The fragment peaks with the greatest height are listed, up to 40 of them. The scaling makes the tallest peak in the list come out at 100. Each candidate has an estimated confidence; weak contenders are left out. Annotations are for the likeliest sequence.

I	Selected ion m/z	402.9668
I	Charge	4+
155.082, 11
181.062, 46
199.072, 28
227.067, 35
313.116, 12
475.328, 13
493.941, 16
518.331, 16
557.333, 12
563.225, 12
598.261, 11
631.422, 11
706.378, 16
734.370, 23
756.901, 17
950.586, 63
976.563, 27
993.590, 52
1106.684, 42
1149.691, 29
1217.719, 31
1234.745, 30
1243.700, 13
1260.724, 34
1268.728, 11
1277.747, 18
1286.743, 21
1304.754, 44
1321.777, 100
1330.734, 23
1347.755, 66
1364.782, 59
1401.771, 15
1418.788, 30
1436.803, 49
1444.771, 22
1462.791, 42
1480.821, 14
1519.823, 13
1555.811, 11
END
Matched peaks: 1347.755 y12-17; 1364.782 y12; 993.590 y9; 1462.791 y13-17; 227.067 b2-18; 1260.724 y11-17; 1149.691 y10; 976.563 y9-17; 1277.747 y11; 493.941 y13^3+; 518.331 y4; 598.261 b5-18; 631.422 y5
Proposed sequence: EDSQRPGAHLTVK(+43.01)K
Confidence: 0.65
Alternatives: EDSQRPGAHLTVKK(+43.01) (prob. 0.20); anything else (prob. 0.15)
The doubt is over which residue is modified.
Observed mass: 1607.838 Da

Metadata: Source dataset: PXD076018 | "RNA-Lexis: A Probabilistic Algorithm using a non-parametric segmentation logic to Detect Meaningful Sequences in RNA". The sample under study is from Homo sapiens. The proteins had been digested by trypsin. The mass spectrometer was Orbitrap Exploris 480. Charge deconvolution was applied to those fragments whose charge was readable.